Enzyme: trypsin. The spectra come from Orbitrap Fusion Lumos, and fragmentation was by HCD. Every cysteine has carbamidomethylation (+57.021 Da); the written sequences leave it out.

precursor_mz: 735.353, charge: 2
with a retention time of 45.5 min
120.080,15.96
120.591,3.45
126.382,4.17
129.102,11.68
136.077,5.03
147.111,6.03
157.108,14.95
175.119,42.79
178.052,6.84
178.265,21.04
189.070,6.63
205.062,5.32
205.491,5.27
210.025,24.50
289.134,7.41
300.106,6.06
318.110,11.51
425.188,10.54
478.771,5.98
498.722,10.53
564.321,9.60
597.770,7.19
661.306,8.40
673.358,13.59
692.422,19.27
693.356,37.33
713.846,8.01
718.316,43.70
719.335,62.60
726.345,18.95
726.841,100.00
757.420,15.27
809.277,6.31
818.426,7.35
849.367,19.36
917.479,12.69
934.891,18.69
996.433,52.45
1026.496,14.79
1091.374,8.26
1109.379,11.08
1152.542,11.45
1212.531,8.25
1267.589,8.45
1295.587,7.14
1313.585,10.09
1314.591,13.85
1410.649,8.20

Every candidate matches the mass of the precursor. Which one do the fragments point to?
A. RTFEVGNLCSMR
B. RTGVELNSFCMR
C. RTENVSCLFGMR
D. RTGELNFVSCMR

The answer is RTGELNFVSCMR, option D. Matched b and y ion counts: 5 for A, 4 for B, 4 for C and 7 for D.

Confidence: near certain
Ion assignments: 726.841 p-NH3++, 175.119 y1+, 726.345 p-H2O++, 120.080 imm. F, 157.108 y1-H2O+, 1026.496 y8+, 1314.591 y11+ isotope, 917.479 b8+, 1313.585 y11+, 1267.589 a11+, 1212.531 y10+, 289.134 y2-NH3+, 818.426 b7+, 597.770 y10-H2O++, 1295.587 b11+